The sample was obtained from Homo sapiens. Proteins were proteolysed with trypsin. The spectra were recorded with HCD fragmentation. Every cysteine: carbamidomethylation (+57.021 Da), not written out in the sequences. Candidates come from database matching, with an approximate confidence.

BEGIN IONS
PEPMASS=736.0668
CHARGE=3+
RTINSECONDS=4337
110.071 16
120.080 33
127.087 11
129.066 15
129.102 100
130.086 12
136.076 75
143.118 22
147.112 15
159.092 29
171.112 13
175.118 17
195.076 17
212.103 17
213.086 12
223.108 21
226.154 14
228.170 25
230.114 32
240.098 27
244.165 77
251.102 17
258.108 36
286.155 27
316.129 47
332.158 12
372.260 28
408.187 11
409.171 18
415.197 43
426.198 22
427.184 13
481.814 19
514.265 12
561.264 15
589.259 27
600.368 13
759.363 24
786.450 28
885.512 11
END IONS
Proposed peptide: QEVSYIGITSSGVVWEVKPK [fairly high, 90%]
Modified residues: none
Chemical formula: C101H160N24O31
Calculated monoisotopic mass: 2205.1681 Da
Intensity explained: 79%
Observed mass: 2205.179 Da
Residues the ladder does not order: Q1-E2, V3-V13, E16-V17
Interpreted peaks:
mz,ion
129.10,y1-18
130.09,y1-17
136.08,imm. Y
143.12,int(IG-28)
147.11,y1
159.09,imm. W
171.11,int(IG)
223.11,int(SY-28)
226.15,y2-18
228.17,int(VK)
230.11,a2
240.10,b2-18
244.17,y2
251.10,int(SY)
258.11,b2
286.16,int(VW)
316.13,int(WE)
372.26,y3
415.20,int(VWE)
426.20,b4-18
427.18,b4-17
514.27,int(VVWE)
589.26,b5-18
600.37,y5
759.36,b7-18
786.45,y6
885.51,y7